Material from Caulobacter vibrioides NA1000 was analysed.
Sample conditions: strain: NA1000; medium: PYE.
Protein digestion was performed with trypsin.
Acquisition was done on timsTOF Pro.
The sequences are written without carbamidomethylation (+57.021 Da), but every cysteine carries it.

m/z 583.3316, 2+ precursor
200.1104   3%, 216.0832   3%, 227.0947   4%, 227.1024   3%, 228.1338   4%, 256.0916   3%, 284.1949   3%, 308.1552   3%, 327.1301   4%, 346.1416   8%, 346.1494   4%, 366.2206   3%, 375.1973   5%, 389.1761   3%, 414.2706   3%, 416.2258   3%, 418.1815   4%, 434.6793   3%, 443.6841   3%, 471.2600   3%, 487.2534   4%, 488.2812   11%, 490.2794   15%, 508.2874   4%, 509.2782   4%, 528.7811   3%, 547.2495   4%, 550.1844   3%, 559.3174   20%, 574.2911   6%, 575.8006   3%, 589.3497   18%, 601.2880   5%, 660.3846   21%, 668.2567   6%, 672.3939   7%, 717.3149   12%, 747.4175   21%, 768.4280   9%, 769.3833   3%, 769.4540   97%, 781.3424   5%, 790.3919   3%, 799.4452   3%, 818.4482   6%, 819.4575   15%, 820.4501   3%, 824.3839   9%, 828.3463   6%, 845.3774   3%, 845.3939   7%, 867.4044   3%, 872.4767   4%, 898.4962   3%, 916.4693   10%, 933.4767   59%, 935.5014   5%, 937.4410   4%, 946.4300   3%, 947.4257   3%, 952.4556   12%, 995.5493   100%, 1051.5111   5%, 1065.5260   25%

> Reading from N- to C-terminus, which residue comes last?
Arginine (R).

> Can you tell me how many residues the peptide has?
11 amino acid residues.

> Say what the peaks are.
227.1024: internal-PE, 375.1973: y3, 488.2812: y4, 559.3174: y5, 769.4540: y7, 898.4962: y8, 995.5493: y9

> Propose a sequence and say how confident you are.
1. AVPEPIALAER 99%
Probable second peptide in the scan: VMDASAVALMR/2 at m/z 582.30, with 346.1416: b3, 490.2794: y4, 589.3497: y5, 660.3846: y6, 747.4175: y7, 818.4482: y8, 933.4767: y9